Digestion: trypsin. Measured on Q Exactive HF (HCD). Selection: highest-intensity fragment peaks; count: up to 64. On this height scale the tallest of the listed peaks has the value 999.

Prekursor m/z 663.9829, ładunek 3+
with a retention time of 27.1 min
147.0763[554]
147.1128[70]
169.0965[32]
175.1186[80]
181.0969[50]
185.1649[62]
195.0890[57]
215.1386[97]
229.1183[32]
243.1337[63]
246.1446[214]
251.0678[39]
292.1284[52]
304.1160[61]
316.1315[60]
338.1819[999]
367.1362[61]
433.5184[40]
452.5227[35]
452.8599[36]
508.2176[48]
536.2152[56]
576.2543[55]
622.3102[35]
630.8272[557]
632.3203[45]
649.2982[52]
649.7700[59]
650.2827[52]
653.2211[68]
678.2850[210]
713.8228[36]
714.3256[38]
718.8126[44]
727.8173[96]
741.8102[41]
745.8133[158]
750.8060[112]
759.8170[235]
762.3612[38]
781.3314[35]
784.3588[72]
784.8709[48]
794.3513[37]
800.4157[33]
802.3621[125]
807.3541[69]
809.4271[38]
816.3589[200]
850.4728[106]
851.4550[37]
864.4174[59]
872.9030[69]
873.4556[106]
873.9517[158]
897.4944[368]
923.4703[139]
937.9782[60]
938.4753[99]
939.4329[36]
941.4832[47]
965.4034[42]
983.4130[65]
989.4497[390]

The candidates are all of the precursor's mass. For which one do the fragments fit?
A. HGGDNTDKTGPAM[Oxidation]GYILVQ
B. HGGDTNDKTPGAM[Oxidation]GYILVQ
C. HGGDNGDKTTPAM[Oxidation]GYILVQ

HGGDNGDKTTPAM[Oxidation]GYILVQ (C). How many b and y ions match? 11 for A, 10 for B and 13 for C.

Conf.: almost certain, 99%
Annotated peaks:
y1 147.0763
b2 195.0890
y2-17 229.1183
y2 246.1446
int(PAM[Oxidation]) 316.1315
b4 367.1362
int(PAM[Oxidation]GY) 536.2152
b12^2+ 576.2543
int(PAM[Oxidation]GYI) 649.2982
b13^2+ 649.7700
b7 653.2211
b14^2+ 678.2850
b15-18^2+ 750.8060
b15^2+ 759.8170
b8 781.3314
b16-18^2+ 807.3541
b16^2+ 816.3589
b17^2+ 872.9030
b10-18 965.4034
b10 983.4130